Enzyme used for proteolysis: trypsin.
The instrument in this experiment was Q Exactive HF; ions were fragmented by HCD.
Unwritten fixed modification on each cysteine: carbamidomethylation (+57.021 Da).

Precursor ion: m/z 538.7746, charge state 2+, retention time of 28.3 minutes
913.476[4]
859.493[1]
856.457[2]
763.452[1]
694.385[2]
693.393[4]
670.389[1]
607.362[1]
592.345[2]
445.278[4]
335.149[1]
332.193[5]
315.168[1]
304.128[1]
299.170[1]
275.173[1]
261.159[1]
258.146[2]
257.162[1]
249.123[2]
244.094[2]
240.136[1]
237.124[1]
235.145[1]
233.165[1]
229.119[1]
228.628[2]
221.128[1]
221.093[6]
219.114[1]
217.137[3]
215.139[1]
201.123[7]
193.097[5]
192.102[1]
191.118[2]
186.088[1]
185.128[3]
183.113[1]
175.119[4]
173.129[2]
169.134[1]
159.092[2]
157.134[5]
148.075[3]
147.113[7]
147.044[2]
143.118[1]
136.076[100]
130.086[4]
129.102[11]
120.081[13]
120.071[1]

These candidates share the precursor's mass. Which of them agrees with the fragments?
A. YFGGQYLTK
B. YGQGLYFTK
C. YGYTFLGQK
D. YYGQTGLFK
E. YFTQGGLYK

Answer C: YGYTFLGQK. Ion types: b and y; matched: 2 for A, 4 for B, 9 for C, 3 for D and 2 for E.

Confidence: 99%
Ion assignments: 136.076 (immonium Y) | 120.081 (immonium F) | 129.102 (y1-H2O+) | 147.113 (y1+) | 221.093 (b2+) | 332.193 (y3+) | 193.097 (a2+) | 130.086 (y1-NH3+) | 693.393 (y6+) | 913.476 (y8+) | 445.278 (y4+) | 592.345 (y5+) | 856.457 (y7+) | 249.123 (TF internal) | 258.146 (y2-NH3+) | 275.173 (y2+) | 315.168 (y3-NH3+) | 299.170 (LGQ internal) | 261.159 (FL internal) | 233.165 (FL-CO internal) | 257.162 (y2-H2O+) | 221.128 (TF-CO internal) | 186.088 (GQ internal)